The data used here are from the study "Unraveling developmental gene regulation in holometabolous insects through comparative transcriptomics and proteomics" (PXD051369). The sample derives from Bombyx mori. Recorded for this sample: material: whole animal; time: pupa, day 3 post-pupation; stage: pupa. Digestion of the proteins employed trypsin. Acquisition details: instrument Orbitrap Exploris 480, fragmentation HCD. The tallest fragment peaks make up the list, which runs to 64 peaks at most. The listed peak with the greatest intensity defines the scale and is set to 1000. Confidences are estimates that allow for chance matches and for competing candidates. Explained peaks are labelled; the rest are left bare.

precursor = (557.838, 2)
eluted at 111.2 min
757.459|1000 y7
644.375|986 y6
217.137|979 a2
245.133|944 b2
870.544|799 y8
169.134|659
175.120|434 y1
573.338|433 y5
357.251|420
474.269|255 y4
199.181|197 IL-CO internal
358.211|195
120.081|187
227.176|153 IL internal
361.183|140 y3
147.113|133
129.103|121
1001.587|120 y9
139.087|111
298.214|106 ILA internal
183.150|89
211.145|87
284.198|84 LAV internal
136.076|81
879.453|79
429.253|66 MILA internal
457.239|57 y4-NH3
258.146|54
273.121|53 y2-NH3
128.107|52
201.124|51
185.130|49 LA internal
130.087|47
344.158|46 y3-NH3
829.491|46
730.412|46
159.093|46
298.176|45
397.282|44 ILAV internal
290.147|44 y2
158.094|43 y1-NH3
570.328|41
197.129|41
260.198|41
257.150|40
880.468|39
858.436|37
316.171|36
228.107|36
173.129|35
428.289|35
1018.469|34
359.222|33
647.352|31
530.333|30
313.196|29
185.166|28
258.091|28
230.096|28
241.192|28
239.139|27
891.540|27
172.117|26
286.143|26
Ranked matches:
1) LMILAVLADR, firm
Modified residues: none; Chemical formula: C50H91N13O13S; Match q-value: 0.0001; Neutral mass: 1113.661 Da; Order not fixed by the main ion series: none